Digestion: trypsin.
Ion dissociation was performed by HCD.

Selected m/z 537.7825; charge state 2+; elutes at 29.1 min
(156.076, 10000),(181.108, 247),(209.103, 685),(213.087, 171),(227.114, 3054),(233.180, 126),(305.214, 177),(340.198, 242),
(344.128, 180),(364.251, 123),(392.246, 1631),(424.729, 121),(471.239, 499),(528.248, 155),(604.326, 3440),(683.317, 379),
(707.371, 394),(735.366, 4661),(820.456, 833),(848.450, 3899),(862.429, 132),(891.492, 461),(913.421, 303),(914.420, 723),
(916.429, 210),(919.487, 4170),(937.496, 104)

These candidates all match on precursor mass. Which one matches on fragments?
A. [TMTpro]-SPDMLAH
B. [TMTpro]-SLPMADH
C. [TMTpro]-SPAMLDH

A, which is [TMTpro]-SPDMLAH.

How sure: near certain, 98%
Ions assigned:
| m/z | ion |
|---|---|
| 156.076 | y1+ |
| 209.103 | y2-H2O+ |
| 213.087 | int. PD |
| 227.114 | y2+ |
| 305.214 | intact tag |
| 340.198 | y3+ |
| 344.128 | int. PDM |
| 364.251 | a1+ |
| 392.246 | b1+ |
| 471.239 | y4+ |
| 528.248 | int. PDMLA |
| 604.326 | b3+ |
| 683.317 | y6+ |
| 707.371 | a4+ |
| 735.366 | b4+ |
| 820.456 | a5+ |
| 848.450 | b5+ |
| 891.492 | a6+ |
| 919.487 | b6+ |